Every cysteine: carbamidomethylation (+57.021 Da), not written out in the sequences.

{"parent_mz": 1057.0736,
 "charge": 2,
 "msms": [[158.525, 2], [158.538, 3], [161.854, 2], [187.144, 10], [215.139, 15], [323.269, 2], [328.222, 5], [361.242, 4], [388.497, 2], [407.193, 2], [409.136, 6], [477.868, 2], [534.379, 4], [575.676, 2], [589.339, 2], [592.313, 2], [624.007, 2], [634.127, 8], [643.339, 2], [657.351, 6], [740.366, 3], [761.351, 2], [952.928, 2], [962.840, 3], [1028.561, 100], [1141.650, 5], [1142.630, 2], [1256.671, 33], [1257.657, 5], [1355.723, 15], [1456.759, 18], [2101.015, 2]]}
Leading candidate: TILSNQTVDIPENVDITLK
Posterior probability: 90%
PTMs: none; Molecular formula: C92H157N23O33; Precursor mass error: +0.6 ppm; Matched intensity: 70%; Bonds covered: 8 of 18; Species: Homo sapiens; Order not fixed by the main ion series: T1-I2, S4-Q6, P11-I16, T17-K19
Ion assignments:
m/z 1028.561: y9
m/z 1256.671: y11
m/z 215.139: b2
m/z 1355.723: y12
m/z 187.144: a2
m/z 657.351: b6
m/z 328.222: b3
m/z 1141.650: y10
m/z 361.242: y3

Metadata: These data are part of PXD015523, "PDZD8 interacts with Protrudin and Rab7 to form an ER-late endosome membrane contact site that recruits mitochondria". This one is from Homo sapiens. Experimental condition: strain: HCT116; material: cells; treatment: DSP crosslinking; extract: immunoprecipitation, on-bead tryptic digest. Peptides were generated by digestion with trypsin. Instrument for these spectra: Q Exactive Plus. These are deconvoluted peaks, so an ion of higher charge, the precursor included, can appear at its 1+ m/z.